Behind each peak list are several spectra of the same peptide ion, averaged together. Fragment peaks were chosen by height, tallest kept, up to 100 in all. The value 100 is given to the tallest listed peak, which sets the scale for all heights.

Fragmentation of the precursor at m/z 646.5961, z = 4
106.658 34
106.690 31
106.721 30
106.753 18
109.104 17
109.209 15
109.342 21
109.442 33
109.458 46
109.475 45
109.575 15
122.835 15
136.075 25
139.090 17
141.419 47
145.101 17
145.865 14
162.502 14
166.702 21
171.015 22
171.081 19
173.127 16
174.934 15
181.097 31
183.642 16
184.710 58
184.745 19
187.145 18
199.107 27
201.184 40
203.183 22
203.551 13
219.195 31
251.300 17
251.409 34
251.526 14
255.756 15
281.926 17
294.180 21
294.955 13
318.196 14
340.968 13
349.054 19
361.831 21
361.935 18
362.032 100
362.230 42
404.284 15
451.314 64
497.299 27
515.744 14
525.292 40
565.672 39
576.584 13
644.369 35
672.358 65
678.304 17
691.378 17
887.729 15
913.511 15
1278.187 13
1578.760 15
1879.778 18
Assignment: [iTRAQ8plex]-GYFIQPTIFADVTEDMK[iTRAQ8plex] - 90%
Modifications: an iTRAQ 8-plex tag on the N-terminus and an iTRAQ 8-plex tag on K17
Bond coverage: 4 of 16
Order taken from the database: I4-M16
Peak assignments:
* 136.08 = immonium Y
* 362.23 = b1
* 451.31 = y1
* 497.30 = a2
* 525.29 = b2
* 644.37 = a3
* 672.36 = b3

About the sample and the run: The specimen is from Arabidopsis thaliana. How were the ions fragmented? By HCD.